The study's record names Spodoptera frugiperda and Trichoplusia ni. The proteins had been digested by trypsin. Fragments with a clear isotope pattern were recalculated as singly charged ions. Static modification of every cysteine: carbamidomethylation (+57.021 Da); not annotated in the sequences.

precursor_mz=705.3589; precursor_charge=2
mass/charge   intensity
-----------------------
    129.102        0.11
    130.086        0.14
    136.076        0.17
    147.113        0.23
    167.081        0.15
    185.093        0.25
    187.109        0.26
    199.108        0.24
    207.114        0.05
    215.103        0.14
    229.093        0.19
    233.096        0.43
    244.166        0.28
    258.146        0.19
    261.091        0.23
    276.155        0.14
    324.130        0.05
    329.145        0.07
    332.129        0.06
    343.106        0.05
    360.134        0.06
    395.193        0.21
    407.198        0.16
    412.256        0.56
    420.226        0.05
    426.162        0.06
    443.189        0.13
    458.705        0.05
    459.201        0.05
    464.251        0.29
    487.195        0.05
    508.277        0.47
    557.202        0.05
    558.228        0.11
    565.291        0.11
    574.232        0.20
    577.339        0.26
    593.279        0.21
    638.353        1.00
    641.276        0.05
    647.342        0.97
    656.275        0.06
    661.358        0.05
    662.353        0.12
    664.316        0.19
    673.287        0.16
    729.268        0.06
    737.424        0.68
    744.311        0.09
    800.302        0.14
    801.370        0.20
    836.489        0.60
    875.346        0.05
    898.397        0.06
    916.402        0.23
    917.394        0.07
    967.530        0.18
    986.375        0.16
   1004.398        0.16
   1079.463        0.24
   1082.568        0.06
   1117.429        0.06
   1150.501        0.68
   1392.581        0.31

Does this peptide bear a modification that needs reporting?
Modifications to report: none.

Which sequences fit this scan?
{"DVNNMVVPEPAPK": "almost certain"}

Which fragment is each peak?
y1 at 147.113 | y2 at 244.166 | y4 at 412.256 | y6 at 638.353 | y7 at 737.424 | y8 at 836.489 | y9 at 967.530 | b2 at 215.103 | b3 at 329.145 | b4 at 443.189 | b5 at 574.232 | y1-H2O at 129.102 | y1-NH3 at 130.086 | b4-NH3 at 426.162 | b5-NH3 at 557.202 | b6-NH3 at 656.275 | a2 at 187.109 | int NNM at 360.134 | int PEPA at 395.193 | int VNNM at 459.201

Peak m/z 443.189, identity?
The m/z 443.189 peak is b4, meaning the first 4 residues (DVNN), charge 1+.

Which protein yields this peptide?
Alpha-methylacyl-CoA racemase (LOC113493293, A0A7E5VFB5, Trichoplusia ni), residues 314 to 326.

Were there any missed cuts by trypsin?
No missed sites.